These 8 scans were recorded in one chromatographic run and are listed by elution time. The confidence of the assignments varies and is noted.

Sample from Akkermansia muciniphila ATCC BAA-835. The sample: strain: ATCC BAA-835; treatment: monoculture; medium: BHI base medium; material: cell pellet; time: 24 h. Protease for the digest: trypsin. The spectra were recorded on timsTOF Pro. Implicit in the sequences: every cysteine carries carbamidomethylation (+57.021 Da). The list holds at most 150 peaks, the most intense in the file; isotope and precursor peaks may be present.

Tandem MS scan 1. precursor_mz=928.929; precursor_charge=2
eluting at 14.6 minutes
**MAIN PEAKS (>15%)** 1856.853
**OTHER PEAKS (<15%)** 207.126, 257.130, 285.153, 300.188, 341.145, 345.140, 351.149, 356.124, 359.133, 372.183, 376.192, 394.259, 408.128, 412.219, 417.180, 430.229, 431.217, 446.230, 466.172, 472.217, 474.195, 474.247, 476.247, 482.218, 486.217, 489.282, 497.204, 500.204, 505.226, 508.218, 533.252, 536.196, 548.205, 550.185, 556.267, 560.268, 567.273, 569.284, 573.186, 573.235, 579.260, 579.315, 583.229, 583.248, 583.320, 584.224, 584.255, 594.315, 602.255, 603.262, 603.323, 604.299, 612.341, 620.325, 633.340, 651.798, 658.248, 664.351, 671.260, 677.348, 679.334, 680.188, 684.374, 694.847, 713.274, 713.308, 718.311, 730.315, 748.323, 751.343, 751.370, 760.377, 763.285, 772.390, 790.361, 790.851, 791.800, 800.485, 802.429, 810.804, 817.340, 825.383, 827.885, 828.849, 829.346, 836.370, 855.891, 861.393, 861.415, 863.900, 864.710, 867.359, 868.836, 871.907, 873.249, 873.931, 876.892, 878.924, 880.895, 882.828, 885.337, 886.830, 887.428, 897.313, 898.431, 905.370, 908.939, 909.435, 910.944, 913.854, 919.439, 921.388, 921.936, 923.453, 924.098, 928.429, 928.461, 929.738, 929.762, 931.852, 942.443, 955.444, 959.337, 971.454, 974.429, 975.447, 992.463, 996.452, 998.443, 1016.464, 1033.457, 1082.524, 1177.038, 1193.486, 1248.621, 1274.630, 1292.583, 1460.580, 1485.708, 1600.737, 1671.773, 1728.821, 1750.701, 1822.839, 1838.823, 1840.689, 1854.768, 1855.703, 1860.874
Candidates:
#1 NAAN[Deamidated]GATFLMNSPHPADK (0.90)
Mods: deamidation on N4
Molecular formula: C79H121N23O27S
Calculated monoisotopic mass: 1855.8523 Da
Share of listed intensity explained: 55%
Marked peaks: y4-H2O 412.219; y4 430.229; b6 500.204; b7-H2O 583.248; b7-NH3 584.224; y12(2+) 679.334; b8-H2O 730.315; b8 748.323; y7 751.370; y16-NH3(2+) 827.885; y17(2+) 871.907; b10-H2O 974.429; y9 996.452; y14 1485.708; y15 1600.737; y16 1671.773; prec 1856.853

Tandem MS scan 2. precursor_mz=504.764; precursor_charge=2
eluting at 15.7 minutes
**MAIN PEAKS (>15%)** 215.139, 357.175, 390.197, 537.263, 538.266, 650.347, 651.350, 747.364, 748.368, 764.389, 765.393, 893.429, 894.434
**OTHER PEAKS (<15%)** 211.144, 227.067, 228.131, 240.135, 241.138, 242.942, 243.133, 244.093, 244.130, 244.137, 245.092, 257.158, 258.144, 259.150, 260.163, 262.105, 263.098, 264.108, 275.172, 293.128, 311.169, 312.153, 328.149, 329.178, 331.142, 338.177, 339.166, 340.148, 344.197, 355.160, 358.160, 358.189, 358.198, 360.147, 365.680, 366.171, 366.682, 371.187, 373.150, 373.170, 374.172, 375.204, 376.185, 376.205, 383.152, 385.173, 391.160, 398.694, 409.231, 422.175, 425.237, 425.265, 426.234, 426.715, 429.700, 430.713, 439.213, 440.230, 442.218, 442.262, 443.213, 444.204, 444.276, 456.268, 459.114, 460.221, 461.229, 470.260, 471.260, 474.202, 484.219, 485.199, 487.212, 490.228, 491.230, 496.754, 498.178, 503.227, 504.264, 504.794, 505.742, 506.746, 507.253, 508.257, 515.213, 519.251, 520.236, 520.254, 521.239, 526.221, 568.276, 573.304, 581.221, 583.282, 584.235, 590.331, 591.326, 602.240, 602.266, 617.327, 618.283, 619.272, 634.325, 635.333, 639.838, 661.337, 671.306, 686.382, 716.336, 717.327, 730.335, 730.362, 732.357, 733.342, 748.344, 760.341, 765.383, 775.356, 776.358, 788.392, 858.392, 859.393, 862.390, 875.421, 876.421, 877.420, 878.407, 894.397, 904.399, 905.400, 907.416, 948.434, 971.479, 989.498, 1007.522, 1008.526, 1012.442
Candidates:
#1 LENLFDQK via the M+2 peak (0.99)
Mods: none
Molecular formula: C45H71N11O15
Calculated monoisotopic mass: 1005.5131 Da
Share of listed intensity explained: 73%
Marked peaks: a2 215.139; internal-NL 228.131; b2 243.133; internal-EN 244.093; y2-H2O 257.158; y2-NH3 258.144; y2 275.172; a3 329.178; b3-H2O 339.166; b3-NH3 340.148; b3 357.175; y3-NH3 373.170; internal-NLF 375.204; internal-LFD 376.185; y3 390.197; internal-FDQ 391.160; a4 442.262; b4 470.260; internal-NLFD 490.228; internal-NLFD iso1 491.230; y4-H2O 519.251; y4-NH3 520.236; y4-H2O iso1 520.254; y4-NH3 iso1 521.239; y4 537.263; y4 iso1 538.266; b5 617.327; y5 650.347; y5 iso1 651.350; b6 732.357; y6-NH3 747.364; y6-NH3 iso1 748.368; y6 764.389; y6 iso1 765.393; y7-H2O 875.421; y7-H2O iso1 876.421; y7-H2O iso2 877.420; y7 893.429; y7 iso1 894.434

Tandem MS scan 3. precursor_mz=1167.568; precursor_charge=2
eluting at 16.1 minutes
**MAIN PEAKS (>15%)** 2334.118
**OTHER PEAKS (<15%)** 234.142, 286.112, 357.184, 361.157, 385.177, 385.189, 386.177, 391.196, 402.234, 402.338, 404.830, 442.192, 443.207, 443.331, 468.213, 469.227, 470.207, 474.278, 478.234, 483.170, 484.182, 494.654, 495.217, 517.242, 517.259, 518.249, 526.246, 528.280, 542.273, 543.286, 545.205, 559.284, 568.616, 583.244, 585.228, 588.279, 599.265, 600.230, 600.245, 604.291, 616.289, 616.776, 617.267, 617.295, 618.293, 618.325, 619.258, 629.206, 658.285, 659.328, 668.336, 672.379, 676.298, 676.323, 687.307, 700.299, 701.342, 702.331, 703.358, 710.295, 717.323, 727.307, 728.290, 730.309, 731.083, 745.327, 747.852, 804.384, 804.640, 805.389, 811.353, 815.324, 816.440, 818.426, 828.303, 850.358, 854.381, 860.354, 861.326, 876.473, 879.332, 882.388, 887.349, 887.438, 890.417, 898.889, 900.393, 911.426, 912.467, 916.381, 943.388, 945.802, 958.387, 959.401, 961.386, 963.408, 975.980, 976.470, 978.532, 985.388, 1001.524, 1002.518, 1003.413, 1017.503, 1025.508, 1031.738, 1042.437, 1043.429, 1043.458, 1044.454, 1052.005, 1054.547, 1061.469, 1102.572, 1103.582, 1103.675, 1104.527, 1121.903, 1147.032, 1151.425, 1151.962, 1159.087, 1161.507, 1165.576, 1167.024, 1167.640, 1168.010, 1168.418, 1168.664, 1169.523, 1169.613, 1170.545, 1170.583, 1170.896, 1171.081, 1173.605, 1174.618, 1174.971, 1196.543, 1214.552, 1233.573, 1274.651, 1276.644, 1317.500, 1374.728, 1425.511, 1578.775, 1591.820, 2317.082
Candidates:
#1 GNNVTMQDTVTATGQIVSDPASK (0.90)
Mods: none
Molecular formula: C95H160N28O38S
Calculated monoisotopic mass: 2333.1169 Da
Share of listed intensity explained: 65%
Peptide ends: one end was not made by the enzyme
Marked peaks: y2 234.142; b3 286.112; a4 357.184; b4 385.177; y4 402.234; b5-H2O 468.213; y5 517.259; b6-NH3 600.245; y6 604.291; b6 617.267; y7 703.358; b7 745.327; y8 816.440; b8 860.354; b9-H2O 943.388; y10 1001.524; y11 1102.572; b11 1161.507; y12 1173.605; y12 iso1 1174.618; y13 1274.651; prec 2334.118

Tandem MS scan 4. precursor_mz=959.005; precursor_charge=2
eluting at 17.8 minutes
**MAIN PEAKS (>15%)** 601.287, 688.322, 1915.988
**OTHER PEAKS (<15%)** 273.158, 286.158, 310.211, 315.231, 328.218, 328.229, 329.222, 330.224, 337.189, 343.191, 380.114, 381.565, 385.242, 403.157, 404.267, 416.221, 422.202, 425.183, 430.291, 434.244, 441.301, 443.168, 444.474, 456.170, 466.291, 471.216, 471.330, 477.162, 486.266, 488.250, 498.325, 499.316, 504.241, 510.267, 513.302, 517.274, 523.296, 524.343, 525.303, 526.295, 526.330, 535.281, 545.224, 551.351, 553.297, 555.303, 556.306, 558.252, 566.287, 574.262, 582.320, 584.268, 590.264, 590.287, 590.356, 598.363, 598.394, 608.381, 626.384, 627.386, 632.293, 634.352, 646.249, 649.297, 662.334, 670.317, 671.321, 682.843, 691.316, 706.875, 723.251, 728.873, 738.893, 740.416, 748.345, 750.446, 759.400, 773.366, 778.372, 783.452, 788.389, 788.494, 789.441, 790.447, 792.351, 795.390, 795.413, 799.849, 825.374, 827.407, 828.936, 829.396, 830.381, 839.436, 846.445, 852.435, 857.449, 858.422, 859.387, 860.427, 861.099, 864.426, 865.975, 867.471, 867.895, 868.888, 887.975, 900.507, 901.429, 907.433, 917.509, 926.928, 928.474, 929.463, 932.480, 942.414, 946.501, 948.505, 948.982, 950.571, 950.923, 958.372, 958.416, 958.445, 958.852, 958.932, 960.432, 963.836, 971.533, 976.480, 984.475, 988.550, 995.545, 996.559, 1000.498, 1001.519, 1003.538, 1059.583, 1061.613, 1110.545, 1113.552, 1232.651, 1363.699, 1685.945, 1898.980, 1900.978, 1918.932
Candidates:
#1 LTLIGQYQAAAVSPN[Deamidated]GANK (0.55)
#2 LTLIGQYQAAAVSPNGAN[Deamidated]K (0.10)
Marked peaks, taking the likeliest candidate: b3-H2O 310.211; b3 328.218; internal-TLIG 385.242; b4 441.301; b5 498.325; y5 504.241; y6-NH3 584.268; y6 601.287; b6-H2O 608.381; b6 626.384; b6 iso1 627.386; y7-H2O 670.317; y7 688.322; b7 789.441; b7 iso1 790.447; y16(2+) 795.390; y9 858.422; b8 917.509; y10 929.463; b9 988.550; y11 1000.498; b10 1059.583; y12-H2O 1110.545

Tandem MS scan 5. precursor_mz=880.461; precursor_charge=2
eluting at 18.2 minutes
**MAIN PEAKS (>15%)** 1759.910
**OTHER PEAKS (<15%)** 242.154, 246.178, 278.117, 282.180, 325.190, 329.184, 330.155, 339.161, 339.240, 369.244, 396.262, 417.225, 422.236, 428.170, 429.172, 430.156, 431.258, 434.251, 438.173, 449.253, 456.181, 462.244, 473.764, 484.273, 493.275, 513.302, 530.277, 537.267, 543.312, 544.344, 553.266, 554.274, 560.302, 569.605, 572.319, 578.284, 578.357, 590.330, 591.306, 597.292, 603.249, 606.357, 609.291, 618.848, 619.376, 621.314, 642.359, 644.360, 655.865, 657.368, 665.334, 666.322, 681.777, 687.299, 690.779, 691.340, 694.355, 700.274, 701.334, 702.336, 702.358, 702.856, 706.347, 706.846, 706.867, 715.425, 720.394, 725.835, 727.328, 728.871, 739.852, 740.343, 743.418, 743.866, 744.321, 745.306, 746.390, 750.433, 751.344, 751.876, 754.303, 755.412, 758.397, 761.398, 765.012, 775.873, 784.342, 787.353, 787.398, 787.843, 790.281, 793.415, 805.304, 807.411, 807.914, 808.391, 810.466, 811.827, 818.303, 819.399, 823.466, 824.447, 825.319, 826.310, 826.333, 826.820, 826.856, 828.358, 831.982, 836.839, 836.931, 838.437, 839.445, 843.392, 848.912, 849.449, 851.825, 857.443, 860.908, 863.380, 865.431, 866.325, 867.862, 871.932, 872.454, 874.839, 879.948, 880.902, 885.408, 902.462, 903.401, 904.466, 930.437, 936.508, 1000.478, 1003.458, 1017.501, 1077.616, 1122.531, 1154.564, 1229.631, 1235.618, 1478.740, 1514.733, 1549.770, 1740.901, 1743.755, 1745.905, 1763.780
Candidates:
#1 PLAPNIHPTCDLGQVK (0.90)
Mods: only the fixed ones
Molecular formula: C77H126N22O23S
Calculated monoisotopic mass: 1758.9087 Da
Share of listed intensity explained: 73%
Peptide ends: one end was not made by the enzyme
Marked peaks: y2 246.178; b3 282.180; y4 431.258; internal-IHPT 449.253; internal-PNIH 462.244; b5 493.275; y5 544.344; b6 606.357; b12(2+) 665.334; y12(2+) 691.340; a7 715.425; b7 743.418; b15(2+) 807.411; b15(2+) iso1 807.914; y7 819.399; y9-NH3 1000.478; y9 1017.501; y10 1154.564; y13 1478.740; b14 1514.733; y14 1549.770; prec 1759.910

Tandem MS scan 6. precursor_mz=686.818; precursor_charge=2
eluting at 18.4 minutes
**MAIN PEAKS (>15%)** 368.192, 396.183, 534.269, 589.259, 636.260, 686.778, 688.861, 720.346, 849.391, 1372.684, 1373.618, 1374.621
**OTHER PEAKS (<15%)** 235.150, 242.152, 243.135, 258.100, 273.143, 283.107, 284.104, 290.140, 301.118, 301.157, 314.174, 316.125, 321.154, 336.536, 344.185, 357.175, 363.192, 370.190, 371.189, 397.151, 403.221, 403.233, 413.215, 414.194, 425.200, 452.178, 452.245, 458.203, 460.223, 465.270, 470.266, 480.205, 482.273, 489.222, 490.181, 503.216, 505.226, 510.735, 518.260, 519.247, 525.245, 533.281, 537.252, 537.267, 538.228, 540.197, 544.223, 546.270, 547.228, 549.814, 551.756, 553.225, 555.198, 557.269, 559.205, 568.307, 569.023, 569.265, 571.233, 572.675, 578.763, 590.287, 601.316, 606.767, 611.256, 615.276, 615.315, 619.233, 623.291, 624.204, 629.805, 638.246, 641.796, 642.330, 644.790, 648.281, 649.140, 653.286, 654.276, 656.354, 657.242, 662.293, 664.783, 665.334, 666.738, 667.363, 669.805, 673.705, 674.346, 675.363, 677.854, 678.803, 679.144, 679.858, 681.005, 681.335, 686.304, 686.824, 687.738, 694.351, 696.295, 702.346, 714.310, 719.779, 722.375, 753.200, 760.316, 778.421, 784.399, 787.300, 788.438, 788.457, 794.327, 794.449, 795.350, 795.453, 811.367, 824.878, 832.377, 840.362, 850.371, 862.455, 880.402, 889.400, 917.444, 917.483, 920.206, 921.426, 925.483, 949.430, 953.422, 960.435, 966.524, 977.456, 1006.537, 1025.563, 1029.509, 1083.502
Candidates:
#1 [Glu->pyro-Glu]-EGNLQEWMIDR (0.70)
Marked peaks: b3 283.107; y2 290.140; a4 368.192; internal-LQE 371.189; b4 396.183; y3 403.233; internal-GNLQ 413.215; y6(2+) 425.200; y7(2+) 489.222; y4 534.269; y8-NH3(2+) 537.252; internal-LQEW 557.269; b6-NH3 636.260; b6 653.286; y5-H2O 702.346; y5 720.346; y6-NH3 832.377; y6 849.391; y7-NH3 960.435; y7 977.456; b9 1083.502

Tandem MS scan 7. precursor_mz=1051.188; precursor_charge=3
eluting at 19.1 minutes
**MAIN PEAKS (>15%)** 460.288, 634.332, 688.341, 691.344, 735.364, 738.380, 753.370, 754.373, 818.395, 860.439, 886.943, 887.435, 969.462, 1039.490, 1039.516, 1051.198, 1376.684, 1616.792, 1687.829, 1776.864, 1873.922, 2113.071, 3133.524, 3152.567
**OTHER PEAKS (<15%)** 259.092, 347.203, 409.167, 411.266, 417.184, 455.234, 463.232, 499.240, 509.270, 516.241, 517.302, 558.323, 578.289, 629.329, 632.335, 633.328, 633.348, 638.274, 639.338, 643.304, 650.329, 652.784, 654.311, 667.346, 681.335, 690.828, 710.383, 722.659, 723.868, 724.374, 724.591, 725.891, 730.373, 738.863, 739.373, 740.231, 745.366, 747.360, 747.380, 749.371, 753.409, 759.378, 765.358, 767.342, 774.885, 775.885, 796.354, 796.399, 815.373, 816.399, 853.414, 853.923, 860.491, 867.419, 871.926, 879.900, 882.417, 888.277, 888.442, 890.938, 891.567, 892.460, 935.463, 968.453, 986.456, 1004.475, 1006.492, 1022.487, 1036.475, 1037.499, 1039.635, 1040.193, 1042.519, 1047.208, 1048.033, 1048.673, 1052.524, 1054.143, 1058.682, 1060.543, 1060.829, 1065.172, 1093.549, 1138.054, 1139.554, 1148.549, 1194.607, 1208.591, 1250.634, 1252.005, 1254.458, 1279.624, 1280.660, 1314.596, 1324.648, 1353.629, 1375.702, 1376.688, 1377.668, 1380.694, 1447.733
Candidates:
#1 EEAPVQVNTAPAATPASAAPSMTVIDN[Deamidated]GITAR (0.99)
Mods: deamidation on N27
Molecular formula: C133H219N37O49S
Calculated monoisotopic mass: 3150.5503 Da
Share of listed intensity explained: 38%
Marked peaks: b2 259.092; y3 347.203; b4-H2O 409.167; y4 460.288; internal-PAATPA 509.270; y5 517.302; internal-PSMTVI 629.329; y6 632.335; b6 654.311; y13(2+) 688.341; y14(2+) 723.868; y14(2+) iso1 724.374; b7-H2O 735.364; y7 747.360; b7 753.370; y15(2+) 759.378; y8 860.439; b8 867.419; y18(2+) 886.943; b9 968.453; b10-NH3 1022.487; b10 1039.516; y22-H2O(2+) 1048.033; y10 1060.543; y13 1375.702; b17-H2O 1616.792; b18-H2O 1687.829; b19 1776.864; b20 1873.922; y22 2113.071

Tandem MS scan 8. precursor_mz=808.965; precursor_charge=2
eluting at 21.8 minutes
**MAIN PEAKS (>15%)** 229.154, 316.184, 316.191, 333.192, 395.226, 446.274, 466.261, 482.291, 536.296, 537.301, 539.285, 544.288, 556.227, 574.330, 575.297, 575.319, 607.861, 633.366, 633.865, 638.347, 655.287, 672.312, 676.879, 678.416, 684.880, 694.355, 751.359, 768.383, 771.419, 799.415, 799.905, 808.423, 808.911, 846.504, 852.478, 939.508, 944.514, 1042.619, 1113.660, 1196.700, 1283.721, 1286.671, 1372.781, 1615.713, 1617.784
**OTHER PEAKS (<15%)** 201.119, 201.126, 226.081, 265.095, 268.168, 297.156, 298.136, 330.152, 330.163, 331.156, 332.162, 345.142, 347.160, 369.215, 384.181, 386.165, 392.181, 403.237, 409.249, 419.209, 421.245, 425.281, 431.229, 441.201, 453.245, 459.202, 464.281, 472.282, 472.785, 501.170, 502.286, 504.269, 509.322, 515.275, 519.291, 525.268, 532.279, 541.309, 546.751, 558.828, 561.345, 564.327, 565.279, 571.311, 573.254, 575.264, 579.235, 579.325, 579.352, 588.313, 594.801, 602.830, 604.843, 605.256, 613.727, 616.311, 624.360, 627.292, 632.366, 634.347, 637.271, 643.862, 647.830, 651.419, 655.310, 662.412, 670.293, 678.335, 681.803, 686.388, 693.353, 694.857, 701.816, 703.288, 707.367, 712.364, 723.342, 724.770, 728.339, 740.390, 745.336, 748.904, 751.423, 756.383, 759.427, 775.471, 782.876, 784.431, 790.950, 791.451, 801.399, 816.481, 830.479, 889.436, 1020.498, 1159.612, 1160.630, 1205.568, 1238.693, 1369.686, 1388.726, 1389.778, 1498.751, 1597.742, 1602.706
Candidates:
#1 IVAPTPVPAPVATSSPL (0.99)
Mods: none
Molecular formula: C75H125N17O22
Calculated monoisotopic mass: 1615.9185 Da
Share of listed intensity explained: 25%
Peptide ends: one end was not made by the enzyme
Marked peaks: y2 229.154; y3 316.184; internal-PTPV 395.226; b5-H2O 464.281; b5 482.291; y5 504.269; internal-PAPVAT 537.301; b6-H2O 561.345; y6 575.297; b6 579.352; b7 678.416; y8 771.419; b8 775.471; b9 846.504; y10 939.508; b11 1042.619; b12 1113.660; b13-H2O 1196.700; b14-H2O 1283.721